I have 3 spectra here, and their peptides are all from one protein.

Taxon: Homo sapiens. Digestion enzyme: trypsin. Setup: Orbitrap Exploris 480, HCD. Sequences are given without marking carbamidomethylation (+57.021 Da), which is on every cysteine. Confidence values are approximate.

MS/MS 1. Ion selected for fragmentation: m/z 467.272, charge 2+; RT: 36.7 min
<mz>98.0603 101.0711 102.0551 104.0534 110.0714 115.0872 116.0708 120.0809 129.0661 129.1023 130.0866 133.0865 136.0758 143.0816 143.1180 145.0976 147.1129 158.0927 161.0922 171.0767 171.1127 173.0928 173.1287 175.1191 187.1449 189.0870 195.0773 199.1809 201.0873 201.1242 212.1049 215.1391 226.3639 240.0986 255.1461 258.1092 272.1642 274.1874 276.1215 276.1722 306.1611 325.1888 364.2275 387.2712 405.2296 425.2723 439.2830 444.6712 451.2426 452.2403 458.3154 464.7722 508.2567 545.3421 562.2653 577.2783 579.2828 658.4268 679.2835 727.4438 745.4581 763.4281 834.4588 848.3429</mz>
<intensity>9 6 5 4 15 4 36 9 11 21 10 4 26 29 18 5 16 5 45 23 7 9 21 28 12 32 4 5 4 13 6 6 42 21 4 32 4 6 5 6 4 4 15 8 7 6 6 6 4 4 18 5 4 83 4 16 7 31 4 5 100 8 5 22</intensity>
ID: STSLSALVR (confident)
Assigned peaks: y(1)-NH3 = 158.09, a(2) = 161.09, b(2)-H2O = 171.08, int SL-CO = 173.13, y(1) = 175.12, b(2) = 189.09, int SL = 201.12, b(3)-H2O = 258.11, y(2) = 274.19, b(3) = 276.12, y(7)-H2O(2+) = 364.23, y(3) = 387.27, y(5) = 545.34, y(6) = 658.43, y(7)-H2O = 727.44, y(7) = 745.46

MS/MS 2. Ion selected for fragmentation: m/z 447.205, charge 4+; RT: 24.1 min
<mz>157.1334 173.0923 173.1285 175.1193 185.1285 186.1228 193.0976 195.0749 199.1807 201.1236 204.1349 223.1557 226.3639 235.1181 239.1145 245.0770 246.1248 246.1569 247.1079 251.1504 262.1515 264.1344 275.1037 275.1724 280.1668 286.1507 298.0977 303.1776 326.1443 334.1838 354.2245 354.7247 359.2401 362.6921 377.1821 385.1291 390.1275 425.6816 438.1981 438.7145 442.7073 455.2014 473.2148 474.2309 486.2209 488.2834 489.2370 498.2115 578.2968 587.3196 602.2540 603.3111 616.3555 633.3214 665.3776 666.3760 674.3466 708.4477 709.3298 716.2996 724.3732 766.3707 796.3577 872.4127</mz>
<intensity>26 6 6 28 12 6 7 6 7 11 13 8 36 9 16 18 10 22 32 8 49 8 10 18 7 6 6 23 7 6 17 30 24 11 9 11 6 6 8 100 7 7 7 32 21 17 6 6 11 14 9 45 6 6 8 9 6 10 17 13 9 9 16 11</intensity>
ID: THSFENVSCHLPDSR (confident)
Assigned peaks: y(1) = 175.12, b(2) = 239.11, y(2) = 262.15, b(3) = 326.14, y(6)(2+) = 362.69, y(3) = 377.18, int SCH = 385.13, b(11)(3+) = 438.20, y(7)(2+) = 442.71, b(4)-H2O = 455.20, b(4) = 473.21, y(4) = 474.23, y(8)(2+) = 486.22, int SCHL = 498.21, y(5) = 587.32, b(5) = 602.25, b(6) = 716.30, y(6) = 724.37

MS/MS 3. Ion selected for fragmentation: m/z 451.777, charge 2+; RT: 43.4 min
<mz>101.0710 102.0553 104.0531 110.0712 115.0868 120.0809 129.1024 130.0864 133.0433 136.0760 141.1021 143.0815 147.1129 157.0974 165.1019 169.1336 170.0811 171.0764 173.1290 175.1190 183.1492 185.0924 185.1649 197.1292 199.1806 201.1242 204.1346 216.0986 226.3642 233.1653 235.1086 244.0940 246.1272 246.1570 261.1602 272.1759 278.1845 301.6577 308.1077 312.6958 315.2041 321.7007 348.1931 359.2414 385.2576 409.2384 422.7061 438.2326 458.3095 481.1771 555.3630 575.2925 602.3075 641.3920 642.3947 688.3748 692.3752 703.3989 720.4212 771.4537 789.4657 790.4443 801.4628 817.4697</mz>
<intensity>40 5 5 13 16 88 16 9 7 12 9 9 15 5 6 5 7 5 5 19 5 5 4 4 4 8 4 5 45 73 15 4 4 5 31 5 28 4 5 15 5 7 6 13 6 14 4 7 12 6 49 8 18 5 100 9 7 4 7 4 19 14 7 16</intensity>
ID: LFSPVIAR (confident)
Assigned peaks: imm F = 120.08, int SP-CO = 157.10, int PV-CO = 169.13, y(1) = 175.12, int SP = 185.09, int PV = 197.13, a(2) = 233.17, int FS = 235.11, y(2) = 246.16, b(2) = 261.16, y(5)(2+) = 278.18, y(6)-H2O(2+) = 312.70, y(6)(2+) = 321.70, b(3) = 348.19, y(3) = 359.24, y(4) = 458.31, y(5) = 555.36, y(6) = 642.39, y(7)-H2O = 771.45, y(7) = 789.47

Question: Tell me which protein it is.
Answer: DENN domain-containing protein 4C (DENND4C, Q5VZ89).